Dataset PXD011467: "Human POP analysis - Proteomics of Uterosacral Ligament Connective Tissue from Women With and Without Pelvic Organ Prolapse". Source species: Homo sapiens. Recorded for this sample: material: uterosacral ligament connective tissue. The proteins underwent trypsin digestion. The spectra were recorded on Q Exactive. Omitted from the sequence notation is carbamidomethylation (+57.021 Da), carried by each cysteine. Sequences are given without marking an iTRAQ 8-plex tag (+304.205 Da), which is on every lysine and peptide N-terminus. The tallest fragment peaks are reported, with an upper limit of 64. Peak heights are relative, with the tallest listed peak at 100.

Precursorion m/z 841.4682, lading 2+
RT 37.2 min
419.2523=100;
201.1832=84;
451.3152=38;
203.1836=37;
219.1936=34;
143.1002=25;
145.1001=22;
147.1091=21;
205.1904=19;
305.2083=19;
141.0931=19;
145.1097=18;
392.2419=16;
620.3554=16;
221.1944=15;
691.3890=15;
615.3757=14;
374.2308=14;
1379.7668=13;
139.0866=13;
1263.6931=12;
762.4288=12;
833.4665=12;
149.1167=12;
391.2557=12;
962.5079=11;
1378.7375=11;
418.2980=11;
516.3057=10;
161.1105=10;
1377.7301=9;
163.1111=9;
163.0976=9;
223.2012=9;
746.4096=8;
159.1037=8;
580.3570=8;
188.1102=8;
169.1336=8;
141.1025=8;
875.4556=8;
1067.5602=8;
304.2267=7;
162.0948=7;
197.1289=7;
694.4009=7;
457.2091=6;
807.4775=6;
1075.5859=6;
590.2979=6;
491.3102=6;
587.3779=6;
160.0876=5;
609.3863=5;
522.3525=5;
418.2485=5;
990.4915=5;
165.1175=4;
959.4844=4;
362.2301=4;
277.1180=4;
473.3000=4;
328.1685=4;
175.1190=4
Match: NPVMELNEK (0.99)
Modified residues: only the fixed ones
Theoretical neutral mass: 1680.9330 Da
Cleavages seen: 8 of 8
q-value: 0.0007
Neutral mass: 1680.922 Da
Order not shown by the fragments: none
Peak annotations:
y1 451.32
y2 580.36
y3 694.40
y4 807.48
y6 1067.56
y8 1263.69
b1 419.25
b2 516.31
b3 615.38
b4 746.41
b5 875.46
a1 391.26
a3 587.38
int. PVM 328.17
int. PVME 457.21
cleaved tag 305.21